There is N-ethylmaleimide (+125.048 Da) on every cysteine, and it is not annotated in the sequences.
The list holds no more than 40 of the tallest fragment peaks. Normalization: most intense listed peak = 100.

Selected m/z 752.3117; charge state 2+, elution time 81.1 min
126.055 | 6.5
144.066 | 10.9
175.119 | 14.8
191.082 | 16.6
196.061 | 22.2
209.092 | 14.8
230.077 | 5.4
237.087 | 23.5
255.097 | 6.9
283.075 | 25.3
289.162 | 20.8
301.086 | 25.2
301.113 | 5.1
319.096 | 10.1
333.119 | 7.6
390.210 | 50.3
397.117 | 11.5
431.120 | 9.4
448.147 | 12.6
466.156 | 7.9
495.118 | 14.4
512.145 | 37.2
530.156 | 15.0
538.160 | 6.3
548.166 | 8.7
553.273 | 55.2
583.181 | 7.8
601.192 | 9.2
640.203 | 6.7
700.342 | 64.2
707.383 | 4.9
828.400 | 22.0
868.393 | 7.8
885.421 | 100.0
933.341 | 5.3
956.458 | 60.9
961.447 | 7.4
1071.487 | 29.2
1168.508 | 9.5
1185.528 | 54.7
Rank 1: [Acetyl]-EM[Oxidation]NDAGQFYTNR - 0.85 or another sequence or form - 0.15
Explained intensity: 72%; Backbone bonds with an ion: 10 of 11; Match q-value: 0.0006; From protein: Adenylyl cyclase-associated protein (capt, Q9VPX6); Position in protein: 474-485; Protein's organism: Drosophila melanogaster; Neutral mass: 1502.609 Da; Order not shown by the fragments: E1-M2
Peak annotations:
- 885.421: y(7)
- 700.342: y(5)
- 956.458: y(8)
- 553.273: y(4)
- 1185.528: y(10)
- 390.210: y(3)
- 1071.487: y(9)
- 301.086: b(2)-H2O
- 828.400: y(6)
- 289.162: y(2)
- 530.156: b(4)-H2O
- 175.119: y(1)
- 448.147: internal M[Oxidation]NDA
- 144.066: a(1)
- 319.096: b(2)
- 1168.508: y(10)-NH3
- 601.192: b(5)-H2O
- 548.166: b(4)
- 868.393: y(7)-NH3
- 255.097: b(2)-CH4SO
- 230.077: internal ND
- 933.341: b(8)-H2O
- 301.113: internal NDA

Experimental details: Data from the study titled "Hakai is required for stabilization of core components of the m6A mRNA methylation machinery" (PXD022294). Organism: Drosophila melanogaster. Conditions of this sample: strain: S2R+; material: cells; genotype: control knockdown (lacZ dsRNA). Proteins were proteolysed with trypsin. Peptides were fragmented with HCD and the spectra were recorded on Q Exactive Plus.